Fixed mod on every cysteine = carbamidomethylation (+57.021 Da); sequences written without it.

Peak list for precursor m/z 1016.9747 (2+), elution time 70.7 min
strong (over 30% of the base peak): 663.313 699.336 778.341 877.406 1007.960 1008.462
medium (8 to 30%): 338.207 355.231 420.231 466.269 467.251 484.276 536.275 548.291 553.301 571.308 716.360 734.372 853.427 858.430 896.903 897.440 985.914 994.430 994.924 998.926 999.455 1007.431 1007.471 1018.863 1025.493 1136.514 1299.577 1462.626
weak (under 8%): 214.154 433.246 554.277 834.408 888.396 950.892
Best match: QLIESYYQMVDDQCLK
Posterior probability: 99%
PTMs: only the fixed ones
Formula: C88H137N21O30S2
Calculated mass: 2031.9282 Da
Precursor error: +3.3 ppm
Bond coverage: 11 of 15
Precursor neutral mass: 2031.935 Da
Residues whose order the peaks leave open: Q1-I3, C14-K16
Peak labels: 420.231 -> y3 +CLK | 548.291 -> y4 +Q | 663.313 -> y5 +D | 778.341 -> y6 +D | 877.406 -> y7 +V | 1008.462 -> y8 +M | 1136.514 -> y9 +Q | 1299.577 -> y10 +Y | 1462.626 -> y11 +Y | 355.231 -> b3 +QLI | 484.276 -> b4 +E | 571.308 -> b5 +S | 734.372 -> b6 +Y | 897.440 -> b7 +Y | 1025.493 -> b8 +Q | 338.207 -> b3-NH3 | 466.269 -> b4-H2O | 467.251 -> b4-NH3 | 553.301 -> b5-H2O | 554.277 -> b5-NH3 | 716.360 -> b6-H2O | 1007.471 -> b8-H2O | 214.154 -> a2 | 1007.960 -> prec-H2O++

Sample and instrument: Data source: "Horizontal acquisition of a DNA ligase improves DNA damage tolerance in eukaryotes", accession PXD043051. The sample under study is from Adineta vaga. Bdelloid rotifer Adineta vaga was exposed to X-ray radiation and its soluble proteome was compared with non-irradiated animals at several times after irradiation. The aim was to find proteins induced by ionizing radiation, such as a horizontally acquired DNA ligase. Recorded for this sample: material: whole animal soluble protein extract. Protease: trypsin. Acquisition was done on timsTOF Pro.